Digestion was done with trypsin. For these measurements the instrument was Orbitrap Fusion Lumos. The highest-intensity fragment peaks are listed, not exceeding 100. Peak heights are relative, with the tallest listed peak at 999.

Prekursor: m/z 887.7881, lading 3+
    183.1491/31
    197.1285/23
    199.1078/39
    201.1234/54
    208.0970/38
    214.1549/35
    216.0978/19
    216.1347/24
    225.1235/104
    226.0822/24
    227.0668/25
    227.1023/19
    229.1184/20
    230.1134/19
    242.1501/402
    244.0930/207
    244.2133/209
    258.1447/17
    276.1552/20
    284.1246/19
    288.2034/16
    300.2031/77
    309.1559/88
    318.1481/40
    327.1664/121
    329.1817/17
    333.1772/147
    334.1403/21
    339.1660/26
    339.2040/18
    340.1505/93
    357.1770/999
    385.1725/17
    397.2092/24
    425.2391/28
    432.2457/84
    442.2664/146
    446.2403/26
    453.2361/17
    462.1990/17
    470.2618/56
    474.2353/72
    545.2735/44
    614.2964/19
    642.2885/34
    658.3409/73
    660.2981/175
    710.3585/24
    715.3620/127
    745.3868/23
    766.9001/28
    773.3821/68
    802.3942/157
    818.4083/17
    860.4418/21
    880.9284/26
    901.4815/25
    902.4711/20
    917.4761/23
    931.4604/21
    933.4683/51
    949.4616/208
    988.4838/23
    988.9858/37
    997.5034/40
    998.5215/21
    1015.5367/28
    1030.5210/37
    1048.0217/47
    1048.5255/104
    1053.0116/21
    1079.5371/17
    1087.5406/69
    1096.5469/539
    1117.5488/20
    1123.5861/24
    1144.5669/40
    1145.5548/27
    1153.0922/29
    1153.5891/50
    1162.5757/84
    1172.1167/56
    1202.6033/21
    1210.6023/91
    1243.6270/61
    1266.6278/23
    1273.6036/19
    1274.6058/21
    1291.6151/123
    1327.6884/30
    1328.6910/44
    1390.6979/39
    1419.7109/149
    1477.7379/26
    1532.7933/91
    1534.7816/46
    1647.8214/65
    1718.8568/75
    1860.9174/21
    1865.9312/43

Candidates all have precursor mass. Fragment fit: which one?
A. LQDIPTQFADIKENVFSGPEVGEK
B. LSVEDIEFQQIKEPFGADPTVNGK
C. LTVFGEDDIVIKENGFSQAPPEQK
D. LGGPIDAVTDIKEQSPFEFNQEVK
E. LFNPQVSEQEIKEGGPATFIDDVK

A, peptide LQDIPTQFADIKENVFSGPEVGEK.

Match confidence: 0.99
Fragment annotation: 199.1078 (internal-PT), 201.1234 (internal-DI-CO), 214.1549 (a2), 216.0978 (internal-QD-CO), 225.1235 (b2-NH3), 227.1023 (internal-PE), 229.1184 (internal-DI), 230.1134 (internal-TQ), 242.1501 (b2), 244.0930 (internal-QD), 258.1447 (y2-H2O), 276.1552 (y2), 284.1246 (internal-GPE), 309.1559 (internal-PTQ-H2O), 327.1664 (internal-PTQ), 329.1817 (a3), 333.1772 (y3), 334.1403 (internal-FAD), 339.1660 (b3-H2O), 340.1505 (b3-NH3), 357.1770 (b3), 432.2457 (y4), 442.2664 (a4), 453.2361 (b4-NH3), 462.1990 (internal-QFAD), 470.2618 (b4), 474.2353 (internal-PTQF), 545.2735 (internal-PTQFA), 658.3409 (y6), 660.2981 (internal-PTQFAD), 710.3585 (y13^2), 715.3620 (y7), 766.9001 (y14^2), 802.3942 (y8), 931.4604 (y9-H2O), 933.4683 (y17^2), 949.4616 (y9), 988.4838 (y18-H2O^2), 988.9858 (y18-NH3^2), 997.5034 (y18^2), 1030.5210 (y10-H2O), 1048.0217 (y19^2), 1048.5255 (y10), 1087.5406 (y20-H2O^2), 1096.5469 (y20^2), 1144.5669 (y11-H2O), 1145.5548 (y11-NH3), 1153.0922 (y21^2), 1153.5891 (y21^2 isotope), 1162.5757 (y11), 1210.6023 (y22^2), 1273.6036 (y12-H2O), 1274.6058 (y12-H2O isotope), 1291.6151 (y12), 1419.7109 (y13), 1532.7933 (y14), 1647.8214 (y15), 1718.8568 (y16), 1865.9312 (y17)